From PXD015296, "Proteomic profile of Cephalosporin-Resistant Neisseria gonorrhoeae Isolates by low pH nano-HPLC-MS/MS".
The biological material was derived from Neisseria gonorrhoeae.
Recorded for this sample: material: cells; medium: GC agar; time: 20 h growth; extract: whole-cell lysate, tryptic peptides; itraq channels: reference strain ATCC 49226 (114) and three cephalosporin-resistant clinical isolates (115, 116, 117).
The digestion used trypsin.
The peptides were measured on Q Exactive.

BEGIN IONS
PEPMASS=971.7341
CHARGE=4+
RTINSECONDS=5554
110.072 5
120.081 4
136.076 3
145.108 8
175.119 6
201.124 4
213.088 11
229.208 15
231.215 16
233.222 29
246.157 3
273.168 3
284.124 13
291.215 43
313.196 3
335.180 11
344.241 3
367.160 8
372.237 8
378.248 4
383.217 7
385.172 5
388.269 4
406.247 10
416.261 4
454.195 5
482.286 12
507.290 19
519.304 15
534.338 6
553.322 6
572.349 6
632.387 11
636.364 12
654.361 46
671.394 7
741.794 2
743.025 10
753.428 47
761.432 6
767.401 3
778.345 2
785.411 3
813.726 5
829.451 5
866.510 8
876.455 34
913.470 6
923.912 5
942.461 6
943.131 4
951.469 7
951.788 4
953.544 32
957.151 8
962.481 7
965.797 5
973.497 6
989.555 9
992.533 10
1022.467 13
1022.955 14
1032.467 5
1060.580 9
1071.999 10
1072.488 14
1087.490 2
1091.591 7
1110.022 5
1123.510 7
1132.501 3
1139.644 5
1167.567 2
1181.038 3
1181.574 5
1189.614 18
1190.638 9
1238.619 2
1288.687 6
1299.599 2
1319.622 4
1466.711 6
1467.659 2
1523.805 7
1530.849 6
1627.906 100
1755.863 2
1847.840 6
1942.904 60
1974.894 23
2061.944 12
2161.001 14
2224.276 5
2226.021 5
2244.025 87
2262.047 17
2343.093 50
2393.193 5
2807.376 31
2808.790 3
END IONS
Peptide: [iTRAQ4plex]-THVATMQSGDFFHNEQSVTVPDATSVSIVFTDK[iTRAQ4plex] (secure, 99%)
Elemental formula: C165[13C]6H263N43[15N]2O56S | Calculated monoisotopic mass: 3882.8978 Da | Precursor mass error: +2.4 ppm | Cleavages seen: 21 of 32 | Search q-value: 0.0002 | Neutral mass: 3882.907 Da | Residues the ladder does not order: T5-M6, S8-G9, D10-F11, F12-E15, P21-T24, S25-V26, V29-F30
Identified fragments:
y1+: 291.215
y2+: 406.247
y3+: 507.290
y5+: 753.428
y6+: 866.510
y7+: 953.544
y9+: 1139.644
y13+: 1523.805
y24+++: 943.131
b1+: 246.157
b2+: 383.217
b3+: 482.286
b4+: 553.322
b6+: 785.411
b7+: 913.470
b11+: 1319.622
b15++: 923.912
b16+: 1974.894
b17+: 2061.944
b18+: 2161.001
b19+: 2262.047
b5-H2O+: 636.364
b6-H2O+: 767.401
b17-H2O++: 1022.467
b17-NH3++: 1022.955
b18-H2O++: 1071.999
b18-NH3++: 1072.488
b19-H2O+: 2244.025
b20-H2O+: 2343.093
int VT: 201.124
int PD: 213.088
int PDA: 284.124
int PDAT: 385.172
imm(H): 110.072
imm(F): 120.081
whole tag: 145.108